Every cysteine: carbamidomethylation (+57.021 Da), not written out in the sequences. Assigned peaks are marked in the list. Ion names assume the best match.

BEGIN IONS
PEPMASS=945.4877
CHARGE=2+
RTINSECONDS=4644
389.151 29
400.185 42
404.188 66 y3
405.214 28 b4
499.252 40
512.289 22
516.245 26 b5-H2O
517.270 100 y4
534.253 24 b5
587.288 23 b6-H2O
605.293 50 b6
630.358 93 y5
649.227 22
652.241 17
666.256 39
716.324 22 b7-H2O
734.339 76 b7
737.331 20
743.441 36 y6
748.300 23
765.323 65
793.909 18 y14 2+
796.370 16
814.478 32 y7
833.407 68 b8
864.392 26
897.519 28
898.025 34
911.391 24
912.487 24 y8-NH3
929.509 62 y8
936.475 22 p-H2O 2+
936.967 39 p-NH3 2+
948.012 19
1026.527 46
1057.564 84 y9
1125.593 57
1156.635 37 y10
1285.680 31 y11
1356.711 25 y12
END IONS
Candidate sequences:
1. FGVTEAEVQDALLLNDR: 0.99
Modifications: none; Elemental formula: C82H132N22O29; Calculated monoisotopic mass: 1888.9531 Da; Intensity explained: 63%; Backbone bonds with an ion: 12 of 16; Precursor neutral mass: 1888.961 Da; Order taken from the database: F1-V3, N15-R17

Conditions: In terms of species, the sample is from Adineta vaga. The sample: material: whole animal soluble protein extract. Digested with trypsin. These spectra were measured on timsTOF Pro.